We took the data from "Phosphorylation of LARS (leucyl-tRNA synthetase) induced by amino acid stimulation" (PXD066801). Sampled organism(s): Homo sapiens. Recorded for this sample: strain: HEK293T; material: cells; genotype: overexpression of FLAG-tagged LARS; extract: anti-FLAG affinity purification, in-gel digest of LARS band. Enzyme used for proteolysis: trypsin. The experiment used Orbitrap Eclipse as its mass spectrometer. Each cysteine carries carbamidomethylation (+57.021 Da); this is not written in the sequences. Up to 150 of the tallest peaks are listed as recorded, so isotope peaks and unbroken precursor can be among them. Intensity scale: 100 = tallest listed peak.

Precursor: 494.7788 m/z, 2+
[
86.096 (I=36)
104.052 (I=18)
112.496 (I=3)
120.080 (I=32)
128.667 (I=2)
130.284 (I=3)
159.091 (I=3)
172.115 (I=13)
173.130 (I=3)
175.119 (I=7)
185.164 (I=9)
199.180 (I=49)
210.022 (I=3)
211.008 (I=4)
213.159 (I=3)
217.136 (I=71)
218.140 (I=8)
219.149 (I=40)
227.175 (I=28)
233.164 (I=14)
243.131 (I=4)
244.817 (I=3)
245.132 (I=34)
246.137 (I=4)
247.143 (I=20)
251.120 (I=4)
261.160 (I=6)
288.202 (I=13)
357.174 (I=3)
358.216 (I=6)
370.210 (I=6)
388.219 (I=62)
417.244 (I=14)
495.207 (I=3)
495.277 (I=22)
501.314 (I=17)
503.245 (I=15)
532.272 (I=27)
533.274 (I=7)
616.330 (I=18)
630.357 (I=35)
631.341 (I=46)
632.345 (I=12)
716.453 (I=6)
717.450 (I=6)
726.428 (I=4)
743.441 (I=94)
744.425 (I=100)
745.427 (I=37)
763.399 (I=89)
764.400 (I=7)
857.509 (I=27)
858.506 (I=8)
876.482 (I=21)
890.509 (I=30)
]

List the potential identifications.
MLLVDELR - high, 99%

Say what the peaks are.
86.096 -> imm. L/I | 104.052 -> imm. M | 175.119 -> y1 | 217.136 -> a2 | 218.140 -> a2 13C | 245.132 -> b2 | 246.137 -> b2 13C | 288.202 -> y2 | 358.216 -> b3 | 417.244 -> y3 | 532.272 -> y4 | 533.274 -> y4 13C | 631.341 -> y5 | 632.345 -> y5 13C | 744.425 -> y6 | 745.427 -> y6 13C | 857.509 -> y7 | 858.506 -> y7 13C
Likely interfering peptide: VFLENVIR (2+, m/z 495.29): 247.143 -> b2 | 501.314 -> y4 | 630.357 -> y5 | 743.441 -> y6 | 890.509 -> y7